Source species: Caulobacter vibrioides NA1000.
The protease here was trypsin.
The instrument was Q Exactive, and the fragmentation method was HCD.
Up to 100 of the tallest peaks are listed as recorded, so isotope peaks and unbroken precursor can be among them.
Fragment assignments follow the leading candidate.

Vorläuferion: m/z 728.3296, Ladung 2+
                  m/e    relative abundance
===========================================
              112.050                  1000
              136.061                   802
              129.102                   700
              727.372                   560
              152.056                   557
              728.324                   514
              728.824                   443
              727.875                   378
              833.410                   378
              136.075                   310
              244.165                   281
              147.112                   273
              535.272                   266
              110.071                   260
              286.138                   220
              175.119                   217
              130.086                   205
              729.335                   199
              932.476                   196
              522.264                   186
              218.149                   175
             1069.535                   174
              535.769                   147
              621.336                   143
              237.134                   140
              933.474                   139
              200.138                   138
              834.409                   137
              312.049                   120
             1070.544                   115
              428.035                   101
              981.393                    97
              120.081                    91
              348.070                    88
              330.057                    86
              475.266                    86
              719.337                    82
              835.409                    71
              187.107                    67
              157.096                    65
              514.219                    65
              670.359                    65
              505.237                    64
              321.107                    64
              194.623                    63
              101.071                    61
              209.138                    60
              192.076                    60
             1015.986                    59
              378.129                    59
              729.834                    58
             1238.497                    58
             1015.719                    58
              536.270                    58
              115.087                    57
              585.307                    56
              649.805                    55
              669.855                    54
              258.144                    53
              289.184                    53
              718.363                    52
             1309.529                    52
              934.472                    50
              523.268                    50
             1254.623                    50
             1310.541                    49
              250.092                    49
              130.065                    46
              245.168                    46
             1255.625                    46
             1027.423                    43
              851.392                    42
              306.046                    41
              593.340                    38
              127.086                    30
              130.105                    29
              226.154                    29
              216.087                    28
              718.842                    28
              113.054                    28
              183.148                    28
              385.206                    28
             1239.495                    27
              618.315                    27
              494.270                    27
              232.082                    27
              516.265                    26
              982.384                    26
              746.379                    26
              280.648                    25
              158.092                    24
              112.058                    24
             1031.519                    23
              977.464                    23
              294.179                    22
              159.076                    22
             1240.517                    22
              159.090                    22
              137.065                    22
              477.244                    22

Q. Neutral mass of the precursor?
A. 1454.645 Da, which is the difference m/z − 1.00728 multiplied by 2.

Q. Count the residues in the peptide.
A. A total of 13 residues.

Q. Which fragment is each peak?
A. 129.102 = y_1-H2O, 728.324 = precursor(2+), 728.824 = precursor(2+) M+1, 833.410 = y_7, 136.075 = imm Y, 147.112 = y_1, 130.086 = y_1-NH3, 218.149 = y_2, 200.138 = y_2-H2O, 834.409 = y_7 M+1, 981.393 = b_9, 475.266 = y_4, 835.409 = y_7 M+2, 321.107 = b_2, 378.129 = b_3, 1238.497 = b_11, 649.805 = y_12(2+), 289.184 = y_3, 1309.529 = b_12, 1310.541 = b_12 M+1, 130.105 = y_1-H2O M+1, 1239.495 = b_11 M+1, 746.379 = y_6, 977.464 = y_9, 159.090 = imm W

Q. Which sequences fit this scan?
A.
* [Formyl]-EYGTGSSRDWAAK | high, 90%

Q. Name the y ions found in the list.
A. y1, y2, y3, y4, y6, y7, y9 and y12.